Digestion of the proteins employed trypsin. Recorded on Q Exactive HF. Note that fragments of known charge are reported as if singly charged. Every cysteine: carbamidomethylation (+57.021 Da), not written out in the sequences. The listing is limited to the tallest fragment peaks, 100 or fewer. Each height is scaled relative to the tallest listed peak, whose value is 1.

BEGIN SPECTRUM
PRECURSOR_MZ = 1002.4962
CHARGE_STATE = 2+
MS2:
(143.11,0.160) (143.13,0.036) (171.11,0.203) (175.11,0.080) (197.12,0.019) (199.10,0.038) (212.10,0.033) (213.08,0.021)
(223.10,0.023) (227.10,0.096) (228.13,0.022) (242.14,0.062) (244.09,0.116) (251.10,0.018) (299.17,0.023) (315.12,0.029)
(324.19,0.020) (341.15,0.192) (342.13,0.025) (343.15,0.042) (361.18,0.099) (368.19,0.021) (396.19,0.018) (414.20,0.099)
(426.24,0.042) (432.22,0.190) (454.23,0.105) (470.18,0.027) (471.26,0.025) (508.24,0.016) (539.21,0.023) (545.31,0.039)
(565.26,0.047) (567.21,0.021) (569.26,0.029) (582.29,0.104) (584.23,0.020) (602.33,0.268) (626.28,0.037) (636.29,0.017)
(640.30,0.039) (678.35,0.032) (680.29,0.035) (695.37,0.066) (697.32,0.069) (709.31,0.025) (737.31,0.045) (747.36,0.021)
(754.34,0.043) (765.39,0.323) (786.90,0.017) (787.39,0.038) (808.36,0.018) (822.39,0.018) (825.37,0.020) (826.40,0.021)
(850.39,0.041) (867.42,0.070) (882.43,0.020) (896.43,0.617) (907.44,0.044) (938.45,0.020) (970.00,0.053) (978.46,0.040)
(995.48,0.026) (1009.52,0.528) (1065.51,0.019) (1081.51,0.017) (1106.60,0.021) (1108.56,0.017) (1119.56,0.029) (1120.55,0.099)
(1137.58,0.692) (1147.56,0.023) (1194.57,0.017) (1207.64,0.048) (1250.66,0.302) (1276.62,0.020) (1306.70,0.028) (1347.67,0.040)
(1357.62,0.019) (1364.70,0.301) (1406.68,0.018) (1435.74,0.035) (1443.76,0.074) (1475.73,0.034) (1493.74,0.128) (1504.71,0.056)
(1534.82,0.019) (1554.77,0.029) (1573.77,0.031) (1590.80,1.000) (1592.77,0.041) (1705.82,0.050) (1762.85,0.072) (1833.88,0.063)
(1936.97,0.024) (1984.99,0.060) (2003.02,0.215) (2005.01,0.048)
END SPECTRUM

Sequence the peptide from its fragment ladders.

The neutral mass calculated from the precursor m/z 1002.4962 and charge 2+ is 2002.978 Da.

y ions read from the C-terminal end; the starting point is water plus a proton (19.018):
y? 361.18: +342.16 = possibly R + W (order not shown)
y? 432.22: +71.04 = A
y? 545.31: +113.09 = L/I
y? 602.33: +57.02 = G
y? 765.39: +163.06 = Y
y? 896.43: +131.04 = M
y? 1009.52: +113.09 = L/I
y? 1137.58: +128.06 = Q
y? 1250.66: +113.08 = L/I
y? 1364.70: +114.04 = N
y? 1493.74: +129.04 = E
y? 1590.80: +97.06 = P
y? 1705.82: +115.02 = D
y? 1762.85: +57.03 = G
y? 1833.88: +71.03 = A
From the last y ion to the whole peptide (MH+): 170.11 = possibly A + V, or G + L/I (order not shown)

The b ions, taken from the N-terminus, build up from a proton (1.007):
b? 299.17: +298.16 = a gap, left open
b? 414.20: +115.03 = D
b? 640.30: +226.10 = possibly E + P (order not shown)
b? 754.34: +114.04 = N
b? 867.42: +113.08 = L/I
b? 995.48: +128.06 = Q
b? 1108.56: +113.08 = L/I

Partial sequence: [gap 170.11]AGDPENLQLMYGLA[gap 342.16]. Any L could be I.

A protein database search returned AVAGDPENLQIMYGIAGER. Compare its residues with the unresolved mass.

The gap of 170.11 is AV, calculated 170.106.
The gap of 342.16 is GER, calculated 342.165.
Peptide mass: 2002.978 Da (calculated).

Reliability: 0.99
Matched peaks:
| m/z | ion |
|---|---|
| 299.17 | b4 |
| 341.15 | int(PEN) |
| 342.13 | int(DPE) |
| 361.18 | y3 |
| 396.19 | b5-H2O |
| 414.20 | b5 |
| 432.22 | y4 |
| 454.23 | int(PENL) |
| 545.31 | y5 |
| 582.29 | int(PENLQ) |
| 602.33 | y6 |
| 640.30 | b7 |
| 695.37 | int(PENLQI) |
| 737.31 | b8-NH3 |
| 754.34 | b8 |
| 765.39 | y7 |
| 786.90 | y14-H2O++ |
| 787.39 | y14-NH3++ |
| 850.39 | b9-NH3 |
| 867.42 | b9 |
| 896.43 | y8 |
| 978.46 | b10-NH3 |
| 995.48 | b10 |
| 1009.52 | y9 |
| 1108.56 | b11 |
| 1119.56 | y10-H2O |
| 1120.55 | y10-NH3 |
| 1137.58 | y10 |
| 1250.66 | y11 |
| 1347.67 | y12-NH3 |
| 1364.70 | y12 |
| 1475.73 | y13-H2O |
| 1493.74 | y13 |
| 1554.77 | b15-H2O |
| 1573.77 | y14-NH3 |
| 1590.80 | y14 |
| 1705.82 | y15 |
| 1762.85 | y16 |
| 1833.88 | y17 |